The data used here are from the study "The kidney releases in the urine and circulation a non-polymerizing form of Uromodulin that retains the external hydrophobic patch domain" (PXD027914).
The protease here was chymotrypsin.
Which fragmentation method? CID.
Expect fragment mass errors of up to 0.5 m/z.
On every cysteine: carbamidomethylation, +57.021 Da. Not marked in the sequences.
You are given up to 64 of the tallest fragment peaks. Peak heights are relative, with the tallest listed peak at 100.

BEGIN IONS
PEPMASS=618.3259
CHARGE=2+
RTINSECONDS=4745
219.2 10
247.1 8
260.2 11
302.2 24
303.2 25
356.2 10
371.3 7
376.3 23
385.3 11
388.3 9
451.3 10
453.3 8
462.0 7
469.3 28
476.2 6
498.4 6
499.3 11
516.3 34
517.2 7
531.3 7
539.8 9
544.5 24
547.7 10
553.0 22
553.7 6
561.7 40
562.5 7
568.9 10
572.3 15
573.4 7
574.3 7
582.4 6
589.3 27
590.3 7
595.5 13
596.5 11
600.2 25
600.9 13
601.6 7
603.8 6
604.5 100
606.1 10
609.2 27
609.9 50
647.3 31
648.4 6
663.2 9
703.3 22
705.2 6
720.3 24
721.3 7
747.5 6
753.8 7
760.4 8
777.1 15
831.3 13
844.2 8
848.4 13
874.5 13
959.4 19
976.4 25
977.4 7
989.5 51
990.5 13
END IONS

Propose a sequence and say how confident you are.
VFDNLMQQKL, 99%

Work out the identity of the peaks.
a2 219.2
b2 247.1
y2 260.2
y3-17 371.3
y3 388.3
b4 476.2
y4-18 498.4
y4-17 499.3
y4 516.3
y4 iso1 517.2
b9(2+) 553.0
y9(2+) 568.9
b5-17 572.3
b5-17 iso1 573.4
b5 589.3
b5 iso1 590.3
prec-18(2+) 609.2
y5 647.3
y5 iso1 648.4
b6-17 703.3
b6 720.3
b6 iso1 721.3
y6 760.4
b7-17 831.3
b7 848.4
y7 874.5
b8-17 959.4
b8 976.4
b8 iso1 977.4
y8 989.5
y8 iso1 990.5

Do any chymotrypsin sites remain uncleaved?
Yes, 2: after F2 and L5.

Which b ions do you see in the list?
b2, b4, b5, b6, b7, b8 and b9.

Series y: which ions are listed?
y2, y3, y4, y5, y6, y7, y8 and y9.

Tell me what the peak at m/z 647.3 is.
You are looking at y5 at m/z 647.3, which corresponds to the last 5 residues (MQQKL), charge 1+.